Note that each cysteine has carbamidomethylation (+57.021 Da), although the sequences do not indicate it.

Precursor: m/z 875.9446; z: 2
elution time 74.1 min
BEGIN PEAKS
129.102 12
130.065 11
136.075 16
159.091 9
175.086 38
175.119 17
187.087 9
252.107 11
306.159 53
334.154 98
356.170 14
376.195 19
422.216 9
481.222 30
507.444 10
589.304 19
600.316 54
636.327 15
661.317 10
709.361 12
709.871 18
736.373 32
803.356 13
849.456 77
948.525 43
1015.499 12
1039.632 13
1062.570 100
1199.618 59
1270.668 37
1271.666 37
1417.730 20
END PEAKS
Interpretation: FWFAHNVLFNVSNR
Reliability: 99%
Modifications: none
Molecular formula: C84H115N23O19
Monoisotopic mass: 1749.8740 Da
Mass error: +0.4 ppm
Matched intensity: 82%
Cleavages seen: 10 of 13
Protein's organism: Mus musculus
Precursor neutral mass: 1749.875 Da
Labelled peaks: 175.12: y1+ | 376.20: y3+ | 589.30: y5+ | 736.37: y6+ | 849.46: y7+ | 948.53: y8+ | 1062.57: y9+ | 1199.62: y10+ | 600.32: y10++ | 1270.67: y11+ | 1417.73: y12+ | 709.36: y12++ | 334.15: b2+ | 481.22: b3+ | 803.36: b6+ | 306.16: a2+ | 252.11: int(HN) | 356.17: int(FAH) | 422.22: int(AHNV) | 159.09: immonium W | 1271.67: y11+ isotope

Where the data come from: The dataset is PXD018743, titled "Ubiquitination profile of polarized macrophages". organism=Mus musculus. Recorded for this sample: material: macrophages; treatment: interleukin-4; extract: K-ε-GG ubiquitin remnant peptide enrichment. The digest was prepared with trypsin. These are HCD spectra acquired on Q Exactive.